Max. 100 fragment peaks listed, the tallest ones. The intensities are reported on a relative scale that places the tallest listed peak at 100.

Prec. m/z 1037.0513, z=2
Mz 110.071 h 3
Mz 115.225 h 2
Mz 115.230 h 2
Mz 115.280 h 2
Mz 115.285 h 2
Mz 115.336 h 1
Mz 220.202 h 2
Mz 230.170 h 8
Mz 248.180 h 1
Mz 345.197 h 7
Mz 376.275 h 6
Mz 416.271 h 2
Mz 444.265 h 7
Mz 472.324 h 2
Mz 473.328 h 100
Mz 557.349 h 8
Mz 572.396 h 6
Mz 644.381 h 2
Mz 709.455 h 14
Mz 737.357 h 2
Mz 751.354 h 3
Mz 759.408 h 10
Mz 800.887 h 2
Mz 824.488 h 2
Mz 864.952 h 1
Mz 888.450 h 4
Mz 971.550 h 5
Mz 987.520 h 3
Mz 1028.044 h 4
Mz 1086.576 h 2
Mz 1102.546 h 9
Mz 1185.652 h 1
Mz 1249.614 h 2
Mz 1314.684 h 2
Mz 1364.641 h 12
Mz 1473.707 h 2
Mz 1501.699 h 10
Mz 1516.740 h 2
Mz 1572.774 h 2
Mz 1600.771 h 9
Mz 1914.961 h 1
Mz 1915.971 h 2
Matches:
1) (tmt)-DVLSDEVDFDHVPK(tmt): 99%
PTMs: a TMT 6/10/11-plex tag on the N-terminus and a TMT 6/10/11-plex tag on K14 | Elemental formula: C87[13C]8H147N19[15N]2O30 | Matched intensity: 93% | Bonds covered: 13 of 13 | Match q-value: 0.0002 | Protein match: HlyD family efflux transporter periplasmic adaptor subunit (DQK91_13225, A0A6P1ZES9) | Position in protein: 236-249 | Measured neutral mass: 2072.088 Da | Order taken from the database: none
Assignments: 473.328 is y(2) | 709.455 is y(4) | 1364.641 is b(10) | 1501.699 is b(11) | 759.408 is b(5) | 1600.771 is b(12) | 1102.546 is b(8) | 230.170 is tag ion | 557.349 is b(3) | 345.197 is b(1) | 444.265 is b(2) | 572.396 is y(3) | 376.275 is y(1) | 971.550 is y(6) | 1028.044 is prec-H2O^2+ | 888.450 is b(6) | 751.354 is b(11)^2+ | 987.520 is b(7) | 110.071 is immonium H | 416.271 is a(2) | 644.381 is b(4) | 1086.576 is y(7) | 1314.684 is y(9) | 800.887 is b(12)^2+ | 1473.707 is a(11) | 1516.740 is y(11) | 1572.774 is a(12) | 1249.614 is b(9) | 824.488 is y(5) | 864.952 is y(13)^2+ | 1185.652 is y(8)

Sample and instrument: The sample was prepared from Oceanidesulfovibrio marinus. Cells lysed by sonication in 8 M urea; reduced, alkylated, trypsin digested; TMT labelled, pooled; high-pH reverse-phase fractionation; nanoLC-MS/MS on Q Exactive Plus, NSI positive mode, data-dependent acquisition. Sample details: run type: fraction series; strain: CS1; material: cells. Digestion enzyme: trypsin. Spectra were recorded on Q Exactive Plus using HCD fragmentation.